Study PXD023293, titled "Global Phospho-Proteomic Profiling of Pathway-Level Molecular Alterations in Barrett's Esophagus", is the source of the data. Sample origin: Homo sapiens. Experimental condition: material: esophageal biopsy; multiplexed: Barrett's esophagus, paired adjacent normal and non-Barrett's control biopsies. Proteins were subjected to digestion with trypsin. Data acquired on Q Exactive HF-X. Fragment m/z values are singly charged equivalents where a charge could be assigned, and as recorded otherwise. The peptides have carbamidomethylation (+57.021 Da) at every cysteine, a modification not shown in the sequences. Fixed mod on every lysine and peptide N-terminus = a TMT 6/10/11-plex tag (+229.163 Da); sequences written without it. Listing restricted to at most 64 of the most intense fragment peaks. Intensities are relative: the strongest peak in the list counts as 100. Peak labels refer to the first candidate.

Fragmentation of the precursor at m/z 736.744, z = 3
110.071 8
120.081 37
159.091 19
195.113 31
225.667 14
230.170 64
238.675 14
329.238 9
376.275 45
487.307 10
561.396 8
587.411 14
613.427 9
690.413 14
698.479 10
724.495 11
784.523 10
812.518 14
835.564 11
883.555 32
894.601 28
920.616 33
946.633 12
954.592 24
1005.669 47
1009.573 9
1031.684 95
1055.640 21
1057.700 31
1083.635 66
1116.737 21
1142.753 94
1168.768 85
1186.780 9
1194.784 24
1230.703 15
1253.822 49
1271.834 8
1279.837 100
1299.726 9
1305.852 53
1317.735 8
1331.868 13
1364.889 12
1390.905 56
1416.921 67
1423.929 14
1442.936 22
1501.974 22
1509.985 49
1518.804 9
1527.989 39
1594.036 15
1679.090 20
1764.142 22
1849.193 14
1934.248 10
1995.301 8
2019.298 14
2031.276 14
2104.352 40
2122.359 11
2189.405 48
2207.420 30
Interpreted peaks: y1 +K 376.28, y3 +WQ 690.41, b5 812.52, b6 +A 883.56, b7 +A 954.59, b8 +E 1083.64, b9 +F 1230.70, b10 +S 1317.74, b12 +SN 1518.80, y2-17 487.31, b10-18 1299.73, a5 784.52, a8 1055.64, imm F 120.08, imm W 159.09, whole tag 230.17
Sequence: RLEALAAEFSSNWQK
ID confidence: 99%
Elemental formula: C94[13C]8H160N24[15N]2O28; Calculated mass: 2207.2104 Da; Cleavages seen: 8 of 14; Protein match: SUN domain-containing protein 2 (SUN2, Q9UH99); Taxon: Homo sapiens; Residues the ladder does not order: R1-L5, S11-N12, W13-Q14